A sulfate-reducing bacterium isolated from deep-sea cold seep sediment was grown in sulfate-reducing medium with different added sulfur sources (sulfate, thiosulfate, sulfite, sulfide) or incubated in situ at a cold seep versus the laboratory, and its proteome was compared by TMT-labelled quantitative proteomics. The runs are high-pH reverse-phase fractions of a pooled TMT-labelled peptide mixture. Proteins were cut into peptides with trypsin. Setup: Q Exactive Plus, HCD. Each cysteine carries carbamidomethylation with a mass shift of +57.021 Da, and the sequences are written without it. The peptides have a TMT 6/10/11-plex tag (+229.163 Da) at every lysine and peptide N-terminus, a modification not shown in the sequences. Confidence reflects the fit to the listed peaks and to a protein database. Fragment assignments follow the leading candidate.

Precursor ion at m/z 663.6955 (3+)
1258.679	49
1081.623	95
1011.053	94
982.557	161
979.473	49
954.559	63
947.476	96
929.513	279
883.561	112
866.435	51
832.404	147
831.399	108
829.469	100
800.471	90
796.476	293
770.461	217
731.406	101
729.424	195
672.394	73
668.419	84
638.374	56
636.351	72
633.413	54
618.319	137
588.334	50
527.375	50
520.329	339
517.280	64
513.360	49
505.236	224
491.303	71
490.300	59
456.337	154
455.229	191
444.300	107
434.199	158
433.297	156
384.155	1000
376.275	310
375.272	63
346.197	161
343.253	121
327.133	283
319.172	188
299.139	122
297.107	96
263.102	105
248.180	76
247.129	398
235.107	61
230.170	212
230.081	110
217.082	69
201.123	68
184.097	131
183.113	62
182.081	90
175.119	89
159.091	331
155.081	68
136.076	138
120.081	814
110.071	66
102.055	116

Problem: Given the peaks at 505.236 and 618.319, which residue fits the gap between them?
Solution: The difference is 113.083, which corresponds to leucine or isoleucine (L/I), residue mass 113.084.

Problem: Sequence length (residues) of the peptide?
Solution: Residues: 17.

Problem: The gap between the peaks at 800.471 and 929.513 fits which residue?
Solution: The spacing comes out at 129.042. That corresponds to glutamate (E), residue mass 129.043.

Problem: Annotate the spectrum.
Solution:
y1	175.119
y3	319.172
y4	434.199
y5	505.236
y6	618.319
y7	731.406
y9	947.476
b1	343.253
b3	513.360
b6	800.471
b7	929.513
b10	1258.679
imm(E)	102.055
intact tag	230.170

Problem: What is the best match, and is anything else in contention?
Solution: LGLTDAEISEILAN[+0.9840]GSR (confidence 0.98)

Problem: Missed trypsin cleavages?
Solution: Count: 0.

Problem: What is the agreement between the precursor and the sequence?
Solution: Theoretical m/z 663.6949; mass error +0.9 ppm.

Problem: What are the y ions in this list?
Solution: y1, y3, y4, y5, y6, y7 and y9.